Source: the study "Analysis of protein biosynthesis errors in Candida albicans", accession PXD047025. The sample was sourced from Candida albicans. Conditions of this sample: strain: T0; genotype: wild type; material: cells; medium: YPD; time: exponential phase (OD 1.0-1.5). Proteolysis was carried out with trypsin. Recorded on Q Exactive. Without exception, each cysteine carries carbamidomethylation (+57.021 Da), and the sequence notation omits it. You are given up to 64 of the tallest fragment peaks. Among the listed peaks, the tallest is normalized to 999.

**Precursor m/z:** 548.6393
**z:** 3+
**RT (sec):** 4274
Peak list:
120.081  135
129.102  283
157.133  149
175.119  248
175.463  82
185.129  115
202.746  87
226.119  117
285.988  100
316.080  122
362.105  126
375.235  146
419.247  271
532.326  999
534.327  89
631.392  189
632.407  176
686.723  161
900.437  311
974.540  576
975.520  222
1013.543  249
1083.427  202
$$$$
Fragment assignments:
y1 +R 175.12
y3 +IM 419.25
y4 +I 532.33
y5 +V 631.39
y8 +DDL 974.54
b2 +LA 185.13
b8 900.44
a2 157.13
Peptide: LADELKDDLVIIMR (secure, 99%)
Chemical formula: C72H126N18O23S
Calculated monoisotopic mass: 1642.8964 Da
Precursor neutral mass: 1642.896 Da
Order not shown by the fragments: L1-A2, D3-K6, I12-M13